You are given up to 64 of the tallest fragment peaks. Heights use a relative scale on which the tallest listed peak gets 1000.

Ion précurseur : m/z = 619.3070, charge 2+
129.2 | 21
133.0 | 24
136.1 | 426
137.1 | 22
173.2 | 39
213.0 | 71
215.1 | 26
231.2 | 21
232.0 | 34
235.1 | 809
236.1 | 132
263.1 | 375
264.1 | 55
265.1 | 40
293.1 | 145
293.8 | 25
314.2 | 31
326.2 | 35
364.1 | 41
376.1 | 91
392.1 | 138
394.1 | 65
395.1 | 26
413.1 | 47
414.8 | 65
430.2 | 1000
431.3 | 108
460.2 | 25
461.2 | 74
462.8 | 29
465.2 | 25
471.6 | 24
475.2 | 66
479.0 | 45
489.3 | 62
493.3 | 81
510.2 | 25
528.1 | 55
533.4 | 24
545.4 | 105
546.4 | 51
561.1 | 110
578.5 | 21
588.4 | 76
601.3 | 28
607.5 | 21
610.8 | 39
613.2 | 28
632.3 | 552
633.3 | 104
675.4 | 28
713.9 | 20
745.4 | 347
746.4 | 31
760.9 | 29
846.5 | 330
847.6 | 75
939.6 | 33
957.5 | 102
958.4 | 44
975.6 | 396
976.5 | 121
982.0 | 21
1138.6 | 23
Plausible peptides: {"VYETLSDPTGR": 0.99}
Modified residues: none
Mass error: +0.7 ppm
Share of listed intensity explained: 77%
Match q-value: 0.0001
Species: Methylorubrum extorquens
Residues the ladder does not order: P8-T9, G10-R11
Peak identities:
| m/z | ion |
|---|---|
| 136.1 | Y immonium |
| 215.1 | y2-NH3 |
| 232.0 | y2 |
| 235.1 | a2 |
| 263.1 | b2 |
| 392.1 | b3 |
| 430.2 | y4 |
| 431.3 | y4 isotope |
| 465.2 | a4 |
| 475.2 | b4-H2O |
| 493.3 | b4 |
| 545.4 | y5 |
| 546.4 | y5 isotope |
| 561.1 | y10-H2O++ |
| 588.4 | b5-H2O |
| 632.3 | y6 |
| 633.3 | y6 isotope |
| 675.4 | b6-H2O |
| 745.4 | y7 |
| 746.4 | y7 isotope |
| 846.5 | y8 |
| 847.6 | y8 isotope |
| 957.5 | y9-H2O |
| 975.6 | y9 |
| 976.5 | y9 isotope |
| 1138.6 | y10 |

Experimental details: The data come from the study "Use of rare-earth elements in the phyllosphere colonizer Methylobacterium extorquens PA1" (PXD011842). The sample is from Methylorubrum extorquens PA1. Recorded for this sample: strain: PA1; material: bacterial cells; setting: in planta (Arabidopsis thaliana phyllosphere). Digestion enzyme: trypsin. Data were collected with HCD fragmentation on Orbitrap Fusion. Low-resolution MS/MS; allow 0.5 m/z on fragment masses.